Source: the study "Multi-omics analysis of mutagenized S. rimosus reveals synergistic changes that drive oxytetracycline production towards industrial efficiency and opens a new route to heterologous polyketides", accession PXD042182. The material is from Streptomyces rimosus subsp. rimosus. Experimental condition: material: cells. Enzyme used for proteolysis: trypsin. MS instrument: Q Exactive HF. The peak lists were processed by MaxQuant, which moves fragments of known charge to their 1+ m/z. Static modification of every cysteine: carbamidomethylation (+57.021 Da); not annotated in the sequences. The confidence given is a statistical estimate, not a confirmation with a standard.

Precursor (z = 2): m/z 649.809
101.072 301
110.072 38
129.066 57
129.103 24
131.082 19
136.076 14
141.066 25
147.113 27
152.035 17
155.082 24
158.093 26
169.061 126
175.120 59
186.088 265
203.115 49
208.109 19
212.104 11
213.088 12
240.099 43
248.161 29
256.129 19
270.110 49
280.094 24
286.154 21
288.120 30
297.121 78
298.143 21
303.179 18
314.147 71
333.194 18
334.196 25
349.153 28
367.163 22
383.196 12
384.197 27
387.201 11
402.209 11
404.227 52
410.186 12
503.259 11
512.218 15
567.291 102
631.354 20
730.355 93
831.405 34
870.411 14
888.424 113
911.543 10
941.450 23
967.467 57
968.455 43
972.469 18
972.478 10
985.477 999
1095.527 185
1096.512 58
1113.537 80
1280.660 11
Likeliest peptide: GQQPGTYYTQR
Confidence in the match: 99%
Chemical formula: C56H83N17O19
Monoisotopic mass: 1297.6051 Da
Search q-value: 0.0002
Measured neutral mass: 1297.603 Da
Marked peaks: imm(Q) = 101.072, imm(Y) = 136.076, PG internal = 155.082, a2 = 158.093, b2-NH3 = 169.061, y1 = 175.120, b2 = 186.088, PGT internal = 256.129, a3 = 286.154, b3-NH3 = 297.121, y2 = 303.179, b3 = 314.147, y3-NH3 = 387.201, y3 = 404.227, y4 = 567.291, y5 = 730.355, y6 = 831.405, y7-H2O = 870.411, y7 = 888.424, y8-H2O = 967.467, y8-NH3 = 968.455, y8 = 985.477, y9-H2O = 1095.527, y9-NH3 = 1096.512, y9 = 1113.537